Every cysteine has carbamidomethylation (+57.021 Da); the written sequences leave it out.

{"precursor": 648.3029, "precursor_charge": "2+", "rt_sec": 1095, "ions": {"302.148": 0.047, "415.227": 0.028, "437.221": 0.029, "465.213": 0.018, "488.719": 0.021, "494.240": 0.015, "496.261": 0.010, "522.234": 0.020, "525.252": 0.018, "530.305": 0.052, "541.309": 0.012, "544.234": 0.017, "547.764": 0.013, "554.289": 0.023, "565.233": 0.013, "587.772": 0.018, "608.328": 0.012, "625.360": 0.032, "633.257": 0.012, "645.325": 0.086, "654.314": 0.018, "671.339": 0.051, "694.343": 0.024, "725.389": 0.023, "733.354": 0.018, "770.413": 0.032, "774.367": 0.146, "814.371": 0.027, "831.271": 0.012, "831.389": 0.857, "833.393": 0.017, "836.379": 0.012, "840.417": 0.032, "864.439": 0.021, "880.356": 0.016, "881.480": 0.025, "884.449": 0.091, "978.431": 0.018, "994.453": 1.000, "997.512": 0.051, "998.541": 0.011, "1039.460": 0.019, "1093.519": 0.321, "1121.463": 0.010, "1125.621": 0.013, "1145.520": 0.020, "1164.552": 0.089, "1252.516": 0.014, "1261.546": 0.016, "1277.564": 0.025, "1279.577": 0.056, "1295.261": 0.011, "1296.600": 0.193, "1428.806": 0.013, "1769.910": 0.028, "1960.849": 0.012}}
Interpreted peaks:
ion	m/z
y4	530.305
y5	645.325
y6	774.367
y7	831.389
y8	994.453
y9	1093.519
y10	1164.552
b3	302.148
b4	465.213
b5	522.234
y7-NH3	814.371
y8-H2O(2+)	488.719
b6-H2O	633.257
a4	437.221
a5	494.240
ID: MAVYGEDNQLR (secure)
Mods: none
Molecular formula: C54H86N16O19S
Mass error: -4.9 ppm
Bond coverage: 7 of 10
Taxon: Periconia digitata
Neutral mass: 1294.591 Da

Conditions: In terms of species, the sample is from Periconia digitata. Conditions of this sample: strain: Y3 (CNCM I-4278); material: mycelium. The proteins were cleaved with trypsin. Instrument = timsTOF Pro.